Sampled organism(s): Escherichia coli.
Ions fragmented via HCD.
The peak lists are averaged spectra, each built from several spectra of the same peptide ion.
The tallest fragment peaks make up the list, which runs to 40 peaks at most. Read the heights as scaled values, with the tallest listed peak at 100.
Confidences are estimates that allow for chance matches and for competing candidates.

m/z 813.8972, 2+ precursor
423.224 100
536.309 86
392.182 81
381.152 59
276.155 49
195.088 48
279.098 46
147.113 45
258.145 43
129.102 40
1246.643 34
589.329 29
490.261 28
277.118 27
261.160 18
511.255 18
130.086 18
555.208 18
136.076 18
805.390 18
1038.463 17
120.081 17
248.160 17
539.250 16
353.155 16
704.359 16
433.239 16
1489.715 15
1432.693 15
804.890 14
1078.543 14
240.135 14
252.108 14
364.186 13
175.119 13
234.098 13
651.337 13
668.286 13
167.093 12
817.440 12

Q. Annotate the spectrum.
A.
381.15: b4
195.09: b2
147.11: y1
129.10: y1-H2O
1246.64: y13
589.33: y7
490.26: y6
261.16: internal FL
130.09: y1-NH3
805.39: precursor-NH3++
1038.46: b10
120.08: Imm-F
248.16: y2
353.16: a4
704.36: y8
433.24: y5
1489.72: y16
1432.69: y15
804.89: precursor-H2O++
1078.54: y11
252.11: b3
234.10: b3-H2O
167.09: a2
817.44: y9

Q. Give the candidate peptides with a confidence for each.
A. HGGEPANFLDVGGGATK (confident)